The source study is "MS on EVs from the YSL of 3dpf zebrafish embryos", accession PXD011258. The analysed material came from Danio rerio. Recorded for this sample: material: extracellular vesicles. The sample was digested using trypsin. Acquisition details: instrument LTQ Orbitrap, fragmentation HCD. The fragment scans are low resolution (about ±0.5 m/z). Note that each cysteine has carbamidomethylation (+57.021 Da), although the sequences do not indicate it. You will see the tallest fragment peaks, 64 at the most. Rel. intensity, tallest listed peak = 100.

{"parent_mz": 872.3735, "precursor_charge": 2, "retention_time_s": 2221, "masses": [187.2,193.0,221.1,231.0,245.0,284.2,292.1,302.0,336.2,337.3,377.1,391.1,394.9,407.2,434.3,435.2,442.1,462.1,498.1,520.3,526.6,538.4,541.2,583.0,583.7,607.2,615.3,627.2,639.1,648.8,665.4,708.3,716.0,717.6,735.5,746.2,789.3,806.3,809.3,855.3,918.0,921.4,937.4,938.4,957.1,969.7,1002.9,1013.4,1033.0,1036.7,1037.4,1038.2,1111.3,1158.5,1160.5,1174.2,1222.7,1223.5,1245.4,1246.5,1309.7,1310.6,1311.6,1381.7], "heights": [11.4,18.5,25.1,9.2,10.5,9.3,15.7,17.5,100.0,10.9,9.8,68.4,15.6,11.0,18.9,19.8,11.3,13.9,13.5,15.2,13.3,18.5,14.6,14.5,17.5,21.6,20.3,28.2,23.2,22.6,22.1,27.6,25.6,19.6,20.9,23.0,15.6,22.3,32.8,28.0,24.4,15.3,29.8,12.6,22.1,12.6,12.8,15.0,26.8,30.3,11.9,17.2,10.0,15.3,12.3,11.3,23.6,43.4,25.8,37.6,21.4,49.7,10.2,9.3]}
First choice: GYDVSGEVQSDSEPM(ox)K
How sure: 0.99
Modified residues: oxidation on M15 | Chemical formula: C71H110N18O31S | Precursor error: +1.1 ppm | Bond coverage: 10 of 15 | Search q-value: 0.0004 | Source protein: BOS complex subunit NOMO1 (nomo, X1WEJ6) | Location: 207-222 | Taxon: Danio rerio | Observed mass: 1742.732 Da | Residues the ladder does not order: G1-Y2, G6-E7, S10-D11, P14-K16
What each peak is:
391.1 y3
520.3 y4
607.2 y5
809.3 y7
937.4 y8
1036.7 y9
1222.7 y11
1309.7 y12
221.1 b2
336.2 b3
435.2 b4
708.3 b7
789.3 b8-H2O
193.0 a2
407.2 a4
938.4 y8 iso1